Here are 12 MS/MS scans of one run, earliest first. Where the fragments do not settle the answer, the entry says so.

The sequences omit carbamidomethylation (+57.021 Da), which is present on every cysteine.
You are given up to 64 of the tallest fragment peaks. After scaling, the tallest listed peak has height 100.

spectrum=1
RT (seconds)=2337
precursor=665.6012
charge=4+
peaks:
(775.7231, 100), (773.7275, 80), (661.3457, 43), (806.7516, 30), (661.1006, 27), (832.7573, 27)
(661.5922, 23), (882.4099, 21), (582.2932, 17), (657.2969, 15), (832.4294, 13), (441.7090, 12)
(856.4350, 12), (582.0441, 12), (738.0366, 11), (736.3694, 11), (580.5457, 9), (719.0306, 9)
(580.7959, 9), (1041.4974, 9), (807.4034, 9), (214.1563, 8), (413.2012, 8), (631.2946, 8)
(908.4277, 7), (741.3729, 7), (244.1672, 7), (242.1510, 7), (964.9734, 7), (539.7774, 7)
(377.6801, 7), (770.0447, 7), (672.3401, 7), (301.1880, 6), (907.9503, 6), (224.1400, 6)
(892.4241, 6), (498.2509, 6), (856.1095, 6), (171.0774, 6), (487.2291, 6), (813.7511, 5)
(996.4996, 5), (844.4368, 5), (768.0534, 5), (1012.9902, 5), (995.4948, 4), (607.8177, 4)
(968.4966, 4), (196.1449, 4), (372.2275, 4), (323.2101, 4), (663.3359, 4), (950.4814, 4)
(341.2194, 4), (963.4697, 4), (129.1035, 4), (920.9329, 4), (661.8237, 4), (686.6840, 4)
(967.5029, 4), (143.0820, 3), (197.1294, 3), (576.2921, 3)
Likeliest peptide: QLVPHRDQTLQEELARQQANER
Probability: 90%
Close rivals: none
Elemental formula: C110H183N39O38
Precursor mass error: +6.4 ppm
Bond coverage: 7 of 21
Annotation: {"607.8177": "y10++", "672.3401": "y11++", "736.3694": "y12++", "964.9734": "y16++", "741.3729": "y18+++", "773.7275": "y19+++", "580.5457": "y19++++", "806.7516": "y20+++", "242.1510": "b2", "341.2194": "b3", "663.3359": "y11-H2O++", "224.1400": "b2-H2O", "323.2101": "b3-H2O", "214.1563": "a2", "661.1006": "precursor-H2O++++", "661.3457": "precursor-NH3++++", "580.7959": "y19++++ 13C", "661.5922": "precursor-NH3++++ 13C"}

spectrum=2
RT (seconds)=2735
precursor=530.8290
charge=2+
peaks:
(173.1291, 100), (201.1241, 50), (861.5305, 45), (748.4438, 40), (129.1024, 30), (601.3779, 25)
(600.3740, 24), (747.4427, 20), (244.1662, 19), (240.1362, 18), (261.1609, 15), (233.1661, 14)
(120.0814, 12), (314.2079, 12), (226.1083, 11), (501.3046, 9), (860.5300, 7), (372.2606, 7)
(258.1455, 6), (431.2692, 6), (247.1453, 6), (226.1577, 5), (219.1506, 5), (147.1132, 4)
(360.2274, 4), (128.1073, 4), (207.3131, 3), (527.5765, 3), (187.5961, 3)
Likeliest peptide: SILFVEKPK
Probability: 99%
Close rivals: none
Elemental formula: C51H85N11O13
Precursor mass error: +10.0 ppm
Bond coverage: 7 of 8
Taxon: Pogona vitticeps
Annotation: {"147.1132": "y1", "244.1662": "y2", "372.2606": "y3", "501.3046": "y4", "600.3740": "y5", "747.4427": "y6", "860.5300": "y7", "201.1241": "b2", "314.2079": "b3", "129.1024": "y1-H2O", "226.1577": "y2-H2O", "173.1291": "a2", "219.1506": "int FV-CO", "233.1661": "int LF-CO", "240.1362": "int EK-H2O", "247.1453": "int FV", "258.1455": "int EK", "261.1609": "int LF", "360.2274": "int LFV", "120.0814": "imm(F)"}

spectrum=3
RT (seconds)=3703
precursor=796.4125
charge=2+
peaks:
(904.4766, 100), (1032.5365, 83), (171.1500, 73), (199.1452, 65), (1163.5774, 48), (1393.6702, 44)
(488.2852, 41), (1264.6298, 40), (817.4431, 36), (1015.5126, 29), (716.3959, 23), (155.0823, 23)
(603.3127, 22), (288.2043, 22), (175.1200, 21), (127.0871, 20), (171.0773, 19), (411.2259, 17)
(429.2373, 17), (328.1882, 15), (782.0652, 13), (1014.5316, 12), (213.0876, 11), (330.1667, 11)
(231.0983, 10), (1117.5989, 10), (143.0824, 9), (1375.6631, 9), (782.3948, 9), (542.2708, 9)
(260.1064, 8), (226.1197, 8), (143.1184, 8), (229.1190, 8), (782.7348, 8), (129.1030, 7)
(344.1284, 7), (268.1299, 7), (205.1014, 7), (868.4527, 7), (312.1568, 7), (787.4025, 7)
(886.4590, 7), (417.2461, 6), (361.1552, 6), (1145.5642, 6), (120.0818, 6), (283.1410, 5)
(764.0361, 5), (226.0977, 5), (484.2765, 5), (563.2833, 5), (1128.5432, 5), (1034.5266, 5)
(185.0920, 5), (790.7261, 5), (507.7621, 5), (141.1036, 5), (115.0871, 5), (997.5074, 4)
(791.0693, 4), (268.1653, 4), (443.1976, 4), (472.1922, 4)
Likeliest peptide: VVETMQSTLDAEIR
Probability: 90%
Close rivals: none
Elemental formula: C66H114N18O25S
Precursor mass error: +11.4 ppm
Bond coverage: 12 of 13
Annotation: {"175.1200": "y1", "288.2043": "y2", "417.2461": "y3", "488.2852": "y4", "603.3127": "y5", "716.3959": "y6", "817.4431": "y7", "904.4766": "y8", "1032.5365": "y9", "1163.5774": "y10", "1264.6298": "y11", "1393.6702": "y12", "199.1452": "b2", "328.1882": "b3", "429.2373": "b4", "886.4590": "y8-H2O", "1014.5316": "y9-H2O", "1015.5126": "y9-NH3", "507.7621": "y9-H2O++", "1145.5642": "y10-H2O", "1375.6631": "y12-H2O", "411.2259": "b4-H2O", "542.2708": "b5-H2O", "171.1500": "a2", "787.4025": "precursor-H2O++", "213.0876": "int ET-H2O", "229.1190": "int VE", "231.0983": "int ET", "260.1064": "int MQ", "312.1568": "int VET-H2O", "330.1667": "int VET", "361.1552": "int TMQ"}

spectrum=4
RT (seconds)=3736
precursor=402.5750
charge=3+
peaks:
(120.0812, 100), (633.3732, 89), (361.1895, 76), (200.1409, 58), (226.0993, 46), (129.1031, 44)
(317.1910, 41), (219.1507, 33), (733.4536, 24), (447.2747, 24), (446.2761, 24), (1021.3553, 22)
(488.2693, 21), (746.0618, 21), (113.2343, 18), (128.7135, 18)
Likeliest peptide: FVNIVPGFGKK
Probability: 60%
Close rivals: anything else (confidence 40%)
Annotation: {"633.3732": "y6", "317.1910": "y6++", "361.1895": "b3", "129.1031": "y1-H2O", "219.1507": "a2", "120.0812": "imm(F)"}

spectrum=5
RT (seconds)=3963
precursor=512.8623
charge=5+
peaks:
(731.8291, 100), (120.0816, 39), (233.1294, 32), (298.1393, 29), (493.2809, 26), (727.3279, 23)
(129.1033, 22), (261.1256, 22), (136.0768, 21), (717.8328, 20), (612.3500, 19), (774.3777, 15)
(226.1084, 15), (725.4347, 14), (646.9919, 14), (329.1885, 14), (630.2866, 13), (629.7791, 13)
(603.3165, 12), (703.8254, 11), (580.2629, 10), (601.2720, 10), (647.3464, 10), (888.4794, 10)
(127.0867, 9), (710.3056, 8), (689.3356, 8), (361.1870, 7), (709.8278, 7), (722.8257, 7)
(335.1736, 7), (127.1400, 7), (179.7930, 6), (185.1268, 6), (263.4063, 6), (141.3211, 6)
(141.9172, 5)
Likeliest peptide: NWRDRDQTEGFGIPYITGHVAK
Probability: 90%
Close rivals: none
Elemental formula: C114H170N34O34
Precursor mass error: +5.2 ppm
Bond coverage: 6 of 21
Taxon: Pogona vitticeps
Annotation: {"612.3500": "y6", "725.4347": "y7", "493.2809": "y9++", "329.1885": "y9+++", "601.2720": "b9++", "629.7791": "b10++", "731.8291": "b12++", "129.1033": "y1-H2O", "722.8257": "b12-H2O++", "233.1294": "int PY-CO", "261.1256": "int PY", "120.0816": "imm(F)", "136.0768": "imm(Y)", "630.2866": "b10++ 13C"}

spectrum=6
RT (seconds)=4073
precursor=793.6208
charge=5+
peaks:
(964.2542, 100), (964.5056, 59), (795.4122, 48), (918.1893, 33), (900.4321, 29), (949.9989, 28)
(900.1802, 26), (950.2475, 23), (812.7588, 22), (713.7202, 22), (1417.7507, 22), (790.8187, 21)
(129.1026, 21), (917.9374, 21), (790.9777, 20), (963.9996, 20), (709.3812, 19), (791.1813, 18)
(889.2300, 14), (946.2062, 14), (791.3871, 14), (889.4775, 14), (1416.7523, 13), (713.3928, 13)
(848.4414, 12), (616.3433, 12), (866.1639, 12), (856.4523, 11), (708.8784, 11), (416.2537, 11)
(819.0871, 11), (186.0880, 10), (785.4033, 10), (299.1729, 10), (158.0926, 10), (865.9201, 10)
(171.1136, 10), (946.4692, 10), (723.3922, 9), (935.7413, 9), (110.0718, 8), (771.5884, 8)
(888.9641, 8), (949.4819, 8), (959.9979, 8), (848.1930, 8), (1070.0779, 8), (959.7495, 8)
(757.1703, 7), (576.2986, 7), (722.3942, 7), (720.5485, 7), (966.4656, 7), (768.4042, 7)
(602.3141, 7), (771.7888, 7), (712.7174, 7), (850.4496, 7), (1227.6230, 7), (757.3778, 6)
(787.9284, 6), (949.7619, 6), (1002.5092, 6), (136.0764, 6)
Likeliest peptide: IGGGEYLELRNPVIAEDPKQRPDPPVDLEVHNPTAK
Probability: 60%
Close rivals: anything else (confidence 40%)
Annotation: {"416.2537": "y4", "1416.7523": "y13", "708.8784": "y13++", "713.3928": "y19+++", "171.1136": "b2", "856.4523": "b16++", "129.1026": "y1-H2O", "757.3778": "y14-H2O++", "110.0718": "imm(H)", "136.0764": "imm(Y)", "709.3812": "y13++ 13C", "1417.7507": "y13 13C"}

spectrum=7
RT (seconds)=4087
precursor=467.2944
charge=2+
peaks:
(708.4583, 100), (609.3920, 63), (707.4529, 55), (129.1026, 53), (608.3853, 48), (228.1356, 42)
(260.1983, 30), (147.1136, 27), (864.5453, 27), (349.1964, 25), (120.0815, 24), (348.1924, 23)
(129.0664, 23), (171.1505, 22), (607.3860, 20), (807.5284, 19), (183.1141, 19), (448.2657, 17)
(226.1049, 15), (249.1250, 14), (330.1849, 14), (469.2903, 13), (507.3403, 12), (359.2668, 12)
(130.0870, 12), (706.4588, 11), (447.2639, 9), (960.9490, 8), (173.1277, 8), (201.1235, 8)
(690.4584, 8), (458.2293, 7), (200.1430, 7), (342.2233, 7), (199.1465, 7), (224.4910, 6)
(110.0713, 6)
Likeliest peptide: AGVVTFVIK
Probability: 99%
Close rivals: none
Elemental formula: C45H76N10O11
Precursor mass error: +5.1 ppm
Bond coverage: 6 of 8
Taxon: Pogona vitticeps
Annotation: {"147.1136": "y1", "260.1983": "y2", "359.2668": "y3", "607.3860": "y5", "706.4588": "y6", "129.0664": "b2", "228.1356": "b3", "129.1026": "y1-H2O", "130.0870": "y1-NH3", "200.1430": "a3", "330.1849": "int VTF-H2O", "348.1924": "int VTF", "447.2639": "int VVTF", "120.0815": "imm(F)"}

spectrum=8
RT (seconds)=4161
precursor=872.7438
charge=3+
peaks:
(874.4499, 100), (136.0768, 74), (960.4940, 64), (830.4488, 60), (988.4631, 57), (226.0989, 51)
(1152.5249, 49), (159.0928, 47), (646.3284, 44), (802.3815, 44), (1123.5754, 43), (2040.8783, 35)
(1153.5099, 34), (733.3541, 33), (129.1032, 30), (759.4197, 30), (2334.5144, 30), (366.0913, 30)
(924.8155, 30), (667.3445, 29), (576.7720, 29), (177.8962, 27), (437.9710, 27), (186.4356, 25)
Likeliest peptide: SSRAEAEAWYQSQYEALQNTAGR
Probability: 90%
Close rivals: none
Elemental formula: C111H166N34O40
Precursor mass error: +3.6 ppm
Bond coverage: 6 of 22
Taxon: Pogona vitticeps
Annotation: {"646.3284": "y6", "759.4197": "y7", "830.4488": "y8", "733.3541": "y13++", "802.3815": "b8", "988.4631": "b9", "136.0768": "imm(Y)", "159.0928": "imm(W)"}

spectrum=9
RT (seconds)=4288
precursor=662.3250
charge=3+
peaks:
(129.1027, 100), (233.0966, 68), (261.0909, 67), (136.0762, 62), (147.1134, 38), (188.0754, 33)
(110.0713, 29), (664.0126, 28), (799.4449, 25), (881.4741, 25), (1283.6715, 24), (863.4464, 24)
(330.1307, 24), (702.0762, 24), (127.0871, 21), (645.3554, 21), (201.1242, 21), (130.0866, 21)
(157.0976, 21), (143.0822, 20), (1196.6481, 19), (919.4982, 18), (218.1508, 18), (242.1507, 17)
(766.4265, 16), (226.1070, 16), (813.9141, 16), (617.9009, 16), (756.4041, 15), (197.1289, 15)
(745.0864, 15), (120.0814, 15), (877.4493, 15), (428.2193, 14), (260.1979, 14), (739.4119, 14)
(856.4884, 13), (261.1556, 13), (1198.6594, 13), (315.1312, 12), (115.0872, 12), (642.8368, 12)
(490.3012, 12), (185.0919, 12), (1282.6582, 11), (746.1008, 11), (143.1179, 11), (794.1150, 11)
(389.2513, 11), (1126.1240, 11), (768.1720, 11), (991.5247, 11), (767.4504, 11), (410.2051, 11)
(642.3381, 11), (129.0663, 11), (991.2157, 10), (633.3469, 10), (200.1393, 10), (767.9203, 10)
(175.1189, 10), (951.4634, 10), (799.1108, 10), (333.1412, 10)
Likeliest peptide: MEVDDLSSNIDYLTKNK
Probability: 90%
Close rivals: none
Elemental formula: C84H137N21O32S
Precursor mass error: +3.6 ppm
Bond coverage: 7 of 16
Taxon: Anolis carolinensis
Annotation: {"147.1134": "y1", "261.1556": "y2", "389.2513": "y3", "490.3012": "y4", "881.4741": "y7", "1282.6582": "y11", "261.0909": "b2", "129.1027": "y1-H2O", "130.0866": "y1-NH3", "233.0966": "a2", "330.1307": "int VDD", "136.0762": "imm(Y)"}

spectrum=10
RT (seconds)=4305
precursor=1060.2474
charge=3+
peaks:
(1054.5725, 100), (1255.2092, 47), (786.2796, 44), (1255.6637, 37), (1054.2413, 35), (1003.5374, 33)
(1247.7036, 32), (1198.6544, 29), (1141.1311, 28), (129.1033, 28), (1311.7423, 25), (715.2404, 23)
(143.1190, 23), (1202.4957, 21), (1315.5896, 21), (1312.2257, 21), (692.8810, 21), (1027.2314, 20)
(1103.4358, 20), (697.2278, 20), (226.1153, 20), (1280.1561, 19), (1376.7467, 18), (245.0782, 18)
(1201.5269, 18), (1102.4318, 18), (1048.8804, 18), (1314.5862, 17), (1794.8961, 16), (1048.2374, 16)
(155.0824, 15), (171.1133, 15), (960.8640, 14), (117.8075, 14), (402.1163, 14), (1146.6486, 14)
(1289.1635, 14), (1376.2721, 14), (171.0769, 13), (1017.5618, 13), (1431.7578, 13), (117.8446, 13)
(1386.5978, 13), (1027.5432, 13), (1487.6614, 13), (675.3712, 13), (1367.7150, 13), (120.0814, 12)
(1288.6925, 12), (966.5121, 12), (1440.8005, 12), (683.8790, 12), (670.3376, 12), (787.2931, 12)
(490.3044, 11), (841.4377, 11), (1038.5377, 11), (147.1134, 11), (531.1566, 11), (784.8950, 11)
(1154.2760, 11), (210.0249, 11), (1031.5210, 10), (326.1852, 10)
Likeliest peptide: VAEQELLDASERVQLLHTQNTSLINTKK
Probability: 99%
Close rivals: none
Elemental formula: C136H232N40O47
Precursor mass error: +6.6 ppm
Bond coverage: 14 of 27
Annotation: {"147.1134": "y1", "490.3044": "y4", "1146.6486": "y10", "1247.7036": "y11", "692.8810": "y12++", "1141.1311": "y20++", "1198.6544": "y21++", "1255.2092": "y22++", "1311.7423": "y23++", "1376.2721": "y24++", "1003.5374": "y26+++", "171.1133": "b2", "670.3376": "b6", "784.8950": "b14++", "841.4377": "b15++", "966.5121": "b17++", "1288.6925": "b23++", "129.1033": "y1-H2O", "1367.7150": "y12-NH3", "683.8790": "y12-H2O++", "1431.7578": "y25-NH3++", "1280.1561": "b23-NH3++", "143.1190": "a2", "1054.2413": "precursor-H2O+++", "1054.5725": "precursor-NH3+++"}

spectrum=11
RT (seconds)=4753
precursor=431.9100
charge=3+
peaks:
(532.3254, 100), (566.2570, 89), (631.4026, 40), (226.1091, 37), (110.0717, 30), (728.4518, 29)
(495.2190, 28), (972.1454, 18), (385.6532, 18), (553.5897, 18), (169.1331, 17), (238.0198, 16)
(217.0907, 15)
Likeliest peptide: HDELAPVMLLR
Probability: 90%
Close rivals: none
Elemental formula: C57H96N16O16S
Precursor mass error: +13.2 ppm
Bond coverage: 4 of 10
Taxon: Pogona vitticeps
Annotation: {"532.3254": "y4", "631.4026": "y5", "728.4518": "y6", "495.2190": "b4", "566.2570": "b5", "110.0717": "imm(H)"}

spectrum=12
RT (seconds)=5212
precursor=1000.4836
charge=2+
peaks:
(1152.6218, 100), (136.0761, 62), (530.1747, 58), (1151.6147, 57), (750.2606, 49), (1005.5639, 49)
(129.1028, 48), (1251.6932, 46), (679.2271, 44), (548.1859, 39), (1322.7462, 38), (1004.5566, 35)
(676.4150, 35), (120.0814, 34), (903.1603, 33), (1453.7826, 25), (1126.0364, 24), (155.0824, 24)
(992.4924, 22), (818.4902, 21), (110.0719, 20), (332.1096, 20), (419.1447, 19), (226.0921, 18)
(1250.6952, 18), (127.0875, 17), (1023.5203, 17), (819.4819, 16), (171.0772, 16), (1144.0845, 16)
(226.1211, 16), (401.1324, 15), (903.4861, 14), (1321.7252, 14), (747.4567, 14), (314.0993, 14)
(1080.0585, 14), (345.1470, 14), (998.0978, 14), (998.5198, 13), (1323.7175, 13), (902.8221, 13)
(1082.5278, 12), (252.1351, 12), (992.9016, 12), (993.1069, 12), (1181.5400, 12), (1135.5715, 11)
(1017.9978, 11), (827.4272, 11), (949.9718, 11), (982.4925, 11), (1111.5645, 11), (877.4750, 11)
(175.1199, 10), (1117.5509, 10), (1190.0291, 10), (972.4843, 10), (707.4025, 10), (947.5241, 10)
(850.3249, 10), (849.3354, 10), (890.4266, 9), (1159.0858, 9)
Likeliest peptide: (+42.01)-SSDSEMAVFGEAAPYLRK
Probability: 99%
Close rivals: none
Elemental formula: C87H134N22O30S
Precursor mass error: +8.5 ppm
Bond coverage: 11 of 17
Taxon: Pogona vitticeps
Annotation: {"676.4150": "y5", "747.4567": "y6", "818.4902": "y7", "947.5241": "y8", "1004.5566": "y9", "1151.6147": "y10", "1250.6952": "y11", "1321.7252": "y12", "332.1096": "b3", "419.1447": "b4", "548.1859": "b5", "679.2271": "b6", "750.2606": "b7", "849.3354": "b8", "129.1028": "y1-H2O", "314.0993": "b3-H2O", "401.1324": "b4-H2O", "530.1747": "b5-H2O", "120.0814": "imm(F)", "136.0761": "imm(Y)"}

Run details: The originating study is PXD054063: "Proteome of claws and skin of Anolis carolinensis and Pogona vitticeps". Species in the dataset: Anolis carolinensis and Pogona vitticeps. Recorded for this sample: material: back skin. The proteins were cleaved with trypsin. Peptides were fragmented with HCD and the spectra were recorded on Orbitrap Exploris 480.